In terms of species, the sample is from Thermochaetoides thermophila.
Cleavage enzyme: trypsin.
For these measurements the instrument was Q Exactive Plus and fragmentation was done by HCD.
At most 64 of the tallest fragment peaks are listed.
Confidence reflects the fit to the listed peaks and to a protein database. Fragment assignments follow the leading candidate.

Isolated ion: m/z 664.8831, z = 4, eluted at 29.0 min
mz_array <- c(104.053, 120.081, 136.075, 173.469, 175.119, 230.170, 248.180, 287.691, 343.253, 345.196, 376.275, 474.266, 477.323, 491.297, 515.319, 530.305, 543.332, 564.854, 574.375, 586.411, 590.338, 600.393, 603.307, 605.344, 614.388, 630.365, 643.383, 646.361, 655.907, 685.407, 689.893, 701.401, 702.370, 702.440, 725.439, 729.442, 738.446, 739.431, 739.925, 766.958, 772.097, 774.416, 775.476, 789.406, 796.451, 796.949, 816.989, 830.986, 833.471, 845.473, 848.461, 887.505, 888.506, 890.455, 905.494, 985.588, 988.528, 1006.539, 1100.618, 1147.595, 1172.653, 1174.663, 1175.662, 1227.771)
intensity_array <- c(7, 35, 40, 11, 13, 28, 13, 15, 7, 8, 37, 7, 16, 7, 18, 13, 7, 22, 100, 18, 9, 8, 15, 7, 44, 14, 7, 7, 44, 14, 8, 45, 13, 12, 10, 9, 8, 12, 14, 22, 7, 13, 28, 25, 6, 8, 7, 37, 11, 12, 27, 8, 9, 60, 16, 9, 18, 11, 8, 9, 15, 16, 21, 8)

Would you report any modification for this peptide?
The answer is yes: a TMT 6/10/11-plex tag on the N-terminus, a TMT 6/10/11-plex tag on K1 and a TMT 6/10/11-plex tag on K17.

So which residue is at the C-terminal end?
Lysine [K].

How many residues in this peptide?
17 residues.

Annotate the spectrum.
y1 +K(tmt)	376.275
y2 +T	477.323
y3 +P	574.375
y3(2+)	287.691
y4 +Q	702.440
y5 +M	833.471
b5(2+)	515.319
b6(2+) +V	564.854
b7 +V	1227.771
b7(2+)	614.388
b9(2+) +TF	738.446
b10(2+) +G	766.958
b11(2+) +Q	830.986
y4-NH3	685.407
b8-H2O(2+)	655.907
b9-H2O(2+)	729.442
imm. M	104.053
imm. F	120.081
imm. Y	136.075
intact tag	230.170

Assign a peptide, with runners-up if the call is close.
(tmt)-K(tmt)IDVDVVTFGQYMQPTK(tmt) [90%]